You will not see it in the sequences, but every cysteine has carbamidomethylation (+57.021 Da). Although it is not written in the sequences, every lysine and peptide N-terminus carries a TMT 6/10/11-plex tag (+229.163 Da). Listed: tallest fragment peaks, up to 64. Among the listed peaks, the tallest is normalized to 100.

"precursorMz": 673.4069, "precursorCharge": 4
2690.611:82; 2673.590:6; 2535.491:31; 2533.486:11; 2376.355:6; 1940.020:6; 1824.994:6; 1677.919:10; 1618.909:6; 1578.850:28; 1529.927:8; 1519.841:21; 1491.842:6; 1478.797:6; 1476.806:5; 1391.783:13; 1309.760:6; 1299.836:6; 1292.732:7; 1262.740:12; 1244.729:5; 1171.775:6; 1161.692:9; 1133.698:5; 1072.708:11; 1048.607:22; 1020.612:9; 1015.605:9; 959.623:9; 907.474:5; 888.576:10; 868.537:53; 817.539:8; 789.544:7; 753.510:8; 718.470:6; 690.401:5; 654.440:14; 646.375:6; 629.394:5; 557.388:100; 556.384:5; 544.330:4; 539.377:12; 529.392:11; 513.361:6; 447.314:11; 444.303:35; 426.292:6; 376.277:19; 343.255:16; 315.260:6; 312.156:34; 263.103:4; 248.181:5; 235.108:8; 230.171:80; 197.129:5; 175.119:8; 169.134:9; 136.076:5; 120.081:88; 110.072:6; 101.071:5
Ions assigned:
175.119	y(1)
959.623	y(6)
1072.708	y(7)
1171.775	y(8)
1299.836	y(9)
1529.927	y(11)
718.470	b(2)
817.539	b(3)
888.576	b(4)
1048.607	b(5)
1161.692	b(6)
1262.740	b(7)
1391.783	b(8)
1519.841	b(9)
1618.909	b(10)
629.394	y(3)-NH3
1244.729	b(7)-H2O
789.544	a(3)
1020.612	a(5)
1133.698	a(6)
1491.842	a(9)
2690.611	prec
101.071	immonium Q
230.171	tag ion
Proposed peptides:
1. MKVACITEQVLTLVNKR (0.99)
Chemical formula: C110[13C]12H215N28[15N]3O31S2; Calculated monoisotopic mass: 2689.5955 Da; Share of listed intensity explained: 37%; Cleavages seen: 11 of 16; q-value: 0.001; Protein match: Dolichyl-diphosphooligosaccharide--protein glycosyltransferase subunit 1 (RPN1, P04843); Residues: 473-489

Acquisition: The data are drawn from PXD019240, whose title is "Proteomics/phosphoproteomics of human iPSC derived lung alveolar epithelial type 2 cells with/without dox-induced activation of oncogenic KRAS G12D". In terms of species, the sample is from Homo sapiens. The sample: strain: iPSC line with NKX2-1 GFP and SFTPC tdTomato reporters; material: iPSC-derived alveolar epithelial type 2 cells; genotype: doxycycline-inducible KRAS G12D in AAVS1; extract: whole proteome; tmt mix: doxycycline vs vehicle. Digest: trypsin. Which instrument? Q Exactive HF-X. Note that fragments of known charge are reported as if singly charged.